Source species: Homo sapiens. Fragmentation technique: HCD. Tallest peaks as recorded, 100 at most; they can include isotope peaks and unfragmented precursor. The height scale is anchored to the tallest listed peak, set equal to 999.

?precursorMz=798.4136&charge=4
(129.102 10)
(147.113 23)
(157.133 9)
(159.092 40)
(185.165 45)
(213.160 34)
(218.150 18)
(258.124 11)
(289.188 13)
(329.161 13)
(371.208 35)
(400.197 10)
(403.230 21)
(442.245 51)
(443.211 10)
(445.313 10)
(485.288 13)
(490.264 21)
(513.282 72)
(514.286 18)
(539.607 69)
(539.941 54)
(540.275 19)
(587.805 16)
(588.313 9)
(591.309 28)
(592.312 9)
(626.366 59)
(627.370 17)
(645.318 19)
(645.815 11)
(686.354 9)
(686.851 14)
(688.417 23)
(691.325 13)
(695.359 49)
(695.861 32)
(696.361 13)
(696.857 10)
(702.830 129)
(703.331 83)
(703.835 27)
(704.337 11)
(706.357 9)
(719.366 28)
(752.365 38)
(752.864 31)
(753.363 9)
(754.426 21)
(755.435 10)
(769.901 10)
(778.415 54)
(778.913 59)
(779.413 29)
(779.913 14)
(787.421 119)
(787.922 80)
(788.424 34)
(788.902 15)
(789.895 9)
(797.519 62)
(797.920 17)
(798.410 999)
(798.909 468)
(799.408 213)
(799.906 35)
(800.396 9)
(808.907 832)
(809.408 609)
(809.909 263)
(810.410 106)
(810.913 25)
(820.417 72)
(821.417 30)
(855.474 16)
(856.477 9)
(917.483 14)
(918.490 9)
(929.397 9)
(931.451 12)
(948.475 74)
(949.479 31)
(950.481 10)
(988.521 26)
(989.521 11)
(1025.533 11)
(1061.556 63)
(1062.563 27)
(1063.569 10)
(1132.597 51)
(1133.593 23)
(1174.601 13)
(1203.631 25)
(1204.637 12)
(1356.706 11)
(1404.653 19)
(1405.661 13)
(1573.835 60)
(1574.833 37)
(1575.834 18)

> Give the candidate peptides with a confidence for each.
PAKEISYENTQISRAIWAALQTQTSNAAK
ID confidence: 90%

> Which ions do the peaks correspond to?
y15^2 (787.421), y15^2+i (787.922), y9 (948.475), y8 (820.417), y10 (1061.556), y15 (1573.835), y15-NH3^2 (778.913), y15-H2O^2 (778.415), y11 (1132.597), internal AIWA (442.245), y13^2 (695.359), W immonium (159.092), y15+i (1574.833), internal AIW (371.208), y15^2+2i (788.424), y13^2+i (695.861), y9+i (949.479), y8+i (821.417), y15-NH3^2+i (779.413), y7 (719.366), y6 (591.309), y10+i (1062.563), y12 (1203.631), y1 (147.113), y11+i (1133.593), y5 (490.264), y4 (403.230), y15+2i (1575.834), y2 (218.150), y15-NH3^2+2i (779.913), y13-NH3^2 (686.851), y3 (289.188), y13^2+2i (696.361), internal WAA (329.161), y12+i (1204.637), y9-NH3 (931.451), y1-H2O (129.102), y9+2i (950.481), y13^2+3i (696.857), y10+2i (1063.569), y13-H2O^2 (686.354), y6+i (592.312)

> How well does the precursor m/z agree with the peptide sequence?
That is an error of -5.2 ppm, since the calculated m/z is 798.4177.

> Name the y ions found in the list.
y1, y2, y3, y4, y5, y6, y7, y8, y9, y10, y11, y12, y13 and y15.

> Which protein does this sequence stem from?
UDP-glucose:glycoprotein glucosyltransferase 1 (UGGT1, Q9NYU2), residues 799 to 827.

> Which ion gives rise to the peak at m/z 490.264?
m/z 490.264 is due to y5, that is, the last 5 residues (SNAAK), charge 1+.